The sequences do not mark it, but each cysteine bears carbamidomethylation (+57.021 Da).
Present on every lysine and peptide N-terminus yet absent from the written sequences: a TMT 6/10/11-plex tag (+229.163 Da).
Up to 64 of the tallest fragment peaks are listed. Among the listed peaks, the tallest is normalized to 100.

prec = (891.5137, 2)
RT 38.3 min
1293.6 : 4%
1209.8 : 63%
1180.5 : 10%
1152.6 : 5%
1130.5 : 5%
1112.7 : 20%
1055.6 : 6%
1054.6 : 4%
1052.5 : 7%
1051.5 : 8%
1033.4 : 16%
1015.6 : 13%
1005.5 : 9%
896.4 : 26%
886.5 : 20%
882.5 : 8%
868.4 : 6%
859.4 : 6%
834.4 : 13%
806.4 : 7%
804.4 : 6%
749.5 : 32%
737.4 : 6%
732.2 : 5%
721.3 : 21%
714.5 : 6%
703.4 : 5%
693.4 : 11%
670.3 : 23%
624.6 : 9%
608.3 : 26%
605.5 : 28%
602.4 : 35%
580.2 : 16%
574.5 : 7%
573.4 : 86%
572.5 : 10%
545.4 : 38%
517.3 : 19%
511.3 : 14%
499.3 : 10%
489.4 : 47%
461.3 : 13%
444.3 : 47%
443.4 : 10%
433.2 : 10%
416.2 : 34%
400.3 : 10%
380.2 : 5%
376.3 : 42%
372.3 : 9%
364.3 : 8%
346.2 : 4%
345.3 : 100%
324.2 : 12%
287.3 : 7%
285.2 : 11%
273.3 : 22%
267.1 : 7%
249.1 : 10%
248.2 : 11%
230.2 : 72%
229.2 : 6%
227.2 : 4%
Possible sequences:
- DVEPPEHFILK (high)
Formula: C78[13C]8H134N16[15N]2O22; Calculated monoisotopic mass: 1781.0129 Da; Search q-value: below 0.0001; Protein: Arginase-2, mitochondrial (Arg2, O08691); Organism: Mus musculus; Measured neutral mass: 1781.013 Da; Residues the ladder does not order: P5-E6
Fragment annotation: [(345.3, "b1"), (376.3, "y1"), (416.2, "a2"), (444.3, "b2"), (489.4, "y2"), (499.3, "y6-H2O++"), (517.3, "b7++"), (545.4, "a3"), (573.4, "b3"), (574.5, "b3 13C"), (602.4, "y3"), (605.5, "y8++"), (670.3, "b4"), (749.5, "y4"), (882.5, "parent-H2O++"), (886.5, "y5"), (896.4, "b6"), (1015.6, "y6 or b7-H2O"), (1112.7, "y7"), (1152.6, "a8"), (1180.5, "b8"), (1209.8, "y8"), (1293.6, "b9")]

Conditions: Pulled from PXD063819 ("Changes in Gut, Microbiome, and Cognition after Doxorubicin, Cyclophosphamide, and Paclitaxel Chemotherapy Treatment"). Sample from Mus musculus. The protease here was trypsin. Measurements were performed with Orbitrap Eclipse as the instrument. Fragments were measured at unit resolution, so match them within 0.5 m/z.